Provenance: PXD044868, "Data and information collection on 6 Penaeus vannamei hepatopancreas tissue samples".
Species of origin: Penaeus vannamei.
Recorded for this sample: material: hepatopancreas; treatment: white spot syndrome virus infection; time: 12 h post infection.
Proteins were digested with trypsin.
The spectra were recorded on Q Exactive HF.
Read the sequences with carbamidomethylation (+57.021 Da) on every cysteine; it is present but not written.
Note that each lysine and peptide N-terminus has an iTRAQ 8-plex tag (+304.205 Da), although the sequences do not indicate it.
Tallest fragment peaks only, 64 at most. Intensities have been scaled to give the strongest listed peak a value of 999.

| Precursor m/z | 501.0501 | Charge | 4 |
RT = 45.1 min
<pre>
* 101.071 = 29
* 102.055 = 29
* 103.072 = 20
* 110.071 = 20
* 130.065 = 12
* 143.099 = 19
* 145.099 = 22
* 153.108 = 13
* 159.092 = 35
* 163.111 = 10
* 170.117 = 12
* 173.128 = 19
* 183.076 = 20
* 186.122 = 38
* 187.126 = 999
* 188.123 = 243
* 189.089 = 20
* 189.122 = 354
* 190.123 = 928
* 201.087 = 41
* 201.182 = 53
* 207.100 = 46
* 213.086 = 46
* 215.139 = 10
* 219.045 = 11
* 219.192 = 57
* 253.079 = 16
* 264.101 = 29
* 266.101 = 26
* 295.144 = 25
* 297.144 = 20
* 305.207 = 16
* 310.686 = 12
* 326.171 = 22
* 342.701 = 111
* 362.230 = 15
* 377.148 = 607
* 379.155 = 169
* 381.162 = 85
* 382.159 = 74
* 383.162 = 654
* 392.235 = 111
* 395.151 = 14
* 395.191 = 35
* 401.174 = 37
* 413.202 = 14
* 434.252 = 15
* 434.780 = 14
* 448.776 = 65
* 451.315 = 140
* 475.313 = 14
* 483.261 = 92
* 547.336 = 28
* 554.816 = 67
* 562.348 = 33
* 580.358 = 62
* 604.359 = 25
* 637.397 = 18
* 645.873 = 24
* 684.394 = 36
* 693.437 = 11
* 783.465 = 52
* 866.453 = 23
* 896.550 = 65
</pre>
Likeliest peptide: ELHVIPDLSLEK (0.90)
Molecular formula: C77[13C]14H153N21[15N]2O26
Calculated monoisotopic mass: 2000.1768 Da
Precursor error: -2.7 ppm
Intensity explained: 15%
Cleavages seen: 9 of 11
Observed mass: 2000.171 Da
Order not fixed by the main ion series: P6-D7, L8-S9
Peaks accounted for:
<pre>
* 101.071 = 29 <unknown>
* 102.055 = 29 <immonium E>
* 103.072 = 20 <unknown>
* 110.071 = 20 <immonium H>
* 130.065 = 12 <unknown>
* 143.099 = 19 <unknown>
* 145.099 = 22 <unknown>
* 153.108 = 13 <unknown>
* 159.092 = 35 <unknown>
* 163.111 = 10 <unknown>
* 170.117 = 12 <unknown>
* 173.128 = 19 <unknown>
* 183.076 = 20 <unknown>
* 186.122 = 38 <unknown>
* 187.126 = 999 <unknown>
* 188.123 = 243 <unknown>
* 189.089 = 20 <unknown>
* 189.122 = 354 <unknown>
* 190.123 = 928 <unknown>
* 201.087 = 41 <unknown>
* 201.182 = 53 <unknown>
* 207.100 = 46 <unknown>
* 213.086 = 46 <unknown>
* 215.139 = 10 <unknown>
* 219.045 = 11 <unknown>
* 219.192 = 57 <unknown>
* 253.079 = 16 <unknown>
* 264.101 = 29 <unknown>
* 266.101 = 26 <unknown>
* 295.144 = 25 <unknown>
* 297.144 = 20 <unknown>
* 305.207 = 16 <unknown>
* 310.686 = 12 <unknown>
* 326.171 = 22 <unknown>
* 342.701 = 111 <b3++>
* 362.230 = 15 <unknown>
* 377.148 = 607 <unknown>
* 379.155 = 169 <unknown>
* 381.162 = 85 <unknown>
* 382.159 = 74 <unknown>
* 383.162 = 654 <unknown>
* 392.235 = 111 <b4++>
* 395.151 = 14 <unknown>
* 395.191 = 35 <unknown>
* 401.174 = 37 <unknown>
* 413.202 = 14 <unknown>
* 434.252 = 15 <b1>
* 434.780 = 14 <unknown>
* 448.776 = 65 <b5++>
* 451.315 = 140 <y1>
* 475.313 = 14 <unknown>
* 483.261 = 92 <unknown>
* 547.336 = 28 <b2>
* 554.816 = 67 <b7++>
* 562.348 = 33 <y2-H2O>
* 580.358 = 62 <y2>
* 604.359 = 25 <unknown>
* 637.397 = 18 <unknown>
* 645.873 = 24 <b9-H2O++>
* 684.394 = 36 <b3>
* 693.437 = 11 <y3>
* 783.465 = 52 <b4>
* 866.453 = 23 <unknown>
* 896.550 = 65 <b5>
</pre>